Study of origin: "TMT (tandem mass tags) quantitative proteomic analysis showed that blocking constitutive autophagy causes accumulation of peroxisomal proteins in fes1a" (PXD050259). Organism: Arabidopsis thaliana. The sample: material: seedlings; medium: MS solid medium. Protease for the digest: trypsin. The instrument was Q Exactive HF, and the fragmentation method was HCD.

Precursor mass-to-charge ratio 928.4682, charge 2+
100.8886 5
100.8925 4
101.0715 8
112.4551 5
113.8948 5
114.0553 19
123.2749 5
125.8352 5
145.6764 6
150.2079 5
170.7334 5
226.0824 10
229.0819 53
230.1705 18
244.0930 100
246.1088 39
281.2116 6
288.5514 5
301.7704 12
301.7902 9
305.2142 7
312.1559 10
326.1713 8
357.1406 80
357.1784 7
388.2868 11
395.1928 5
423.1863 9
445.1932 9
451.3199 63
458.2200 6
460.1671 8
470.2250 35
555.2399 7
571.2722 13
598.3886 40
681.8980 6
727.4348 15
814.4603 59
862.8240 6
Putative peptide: [+42.0106]-ADQLTDDQISEFK[+304.2071]
Confidence: 0.99
Modified residues: acetylation on the N-terminus and a TMTpro tag on K13
Molecular formula: C74[13C]7H127N17[15N]2O30
Error: +2.5 ppm
Matched intensity: 71%
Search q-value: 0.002
Residues whose order the peaks leave open: D6-I9
Labelled peaks: 101.0715 is Q immonium, 114.0553 is b(1), 229.0819 is b(2), 244.0930 is internal DQ, 305.2142 is cleaved tag, 357.1406 is b(3), 357.1784 is internal DQL, 445.1932 is internal LTDD, 451.3199 is y(1), 460.1671 is internal TDDQ, 470.2250 is b(4), 571.2722 is b(5), 598.3886 is y(2), 727.4348 is y(3), 814.4603 is y(4)